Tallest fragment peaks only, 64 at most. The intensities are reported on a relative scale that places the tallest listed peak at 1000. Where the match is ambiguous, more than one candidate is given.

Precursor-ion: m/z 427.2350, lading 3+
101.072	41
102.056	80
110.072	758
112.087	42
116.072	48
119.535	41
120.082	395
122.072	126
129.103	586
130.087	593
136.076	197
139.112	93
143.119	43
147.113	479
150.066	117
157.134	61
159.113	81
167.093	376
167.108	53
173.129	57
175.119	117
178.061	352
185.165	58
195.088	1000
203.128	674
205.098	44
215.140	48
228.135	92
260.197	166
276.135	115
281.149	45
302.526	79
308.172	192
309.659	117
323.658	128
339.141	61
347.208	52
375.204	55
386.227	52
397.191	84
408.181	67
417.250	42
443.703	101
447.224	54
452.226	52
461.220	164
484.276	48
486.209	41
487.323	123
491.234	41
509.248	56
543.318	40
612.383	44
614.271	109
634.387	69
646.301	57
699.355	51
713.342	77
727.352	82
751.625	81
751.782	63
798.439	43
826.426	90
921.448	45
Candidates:
* GHLGSGHFGAVIK (confidence 99%)
Elemental formula: C58H90N18O15; Calculated monoisotopic mass: 1278.6833 Da; Matched intensity: 61%; Backbone bonds with an ion: 9 of 12; Source protein: non-specific serine/threonine protein kinase (BN1205_071990, A0A0F7UVV5); Location: 380-392; Taxon: Toxoplasma gondii; Observed mass: 1278.683 Da
Interpreted peaks: 110.072 immonium H, 120.082 immonium F, 129.103 y1-H2O, 130.087 y1-NH3, 147.113 y1, 167.093 a2, 195.088 b2, 205.098 internal FG, 228.135 internal GAV, 260.197 y2, 276.135 internal FGA, 308.172 b3, 323.658 b7++, 339.141 internal GSGH, 375.204 internal FGAV, 386.227 y7++, 397.191 b8++, 452.226 b5, 461.220 b10++, 487.323 y5, 491.234 b6-H2O, 509.248 b6, 543.318 y11++, 634.387 y6, 646.301 b7

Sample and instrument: The material is from Toxoplasma gondii RH. Sample details: strain: RH TIR1; material: tachyzoites grown in human foreskin fibroblasts; genotype: parental (RHTIR1); treatment: no auxin (IAA); time: 48 h post-infection; extract: anti-HA immunoprecipitate. Cleaved with trypsin. The spectra come from Q Exactive HF, and fragmentation was by HCD.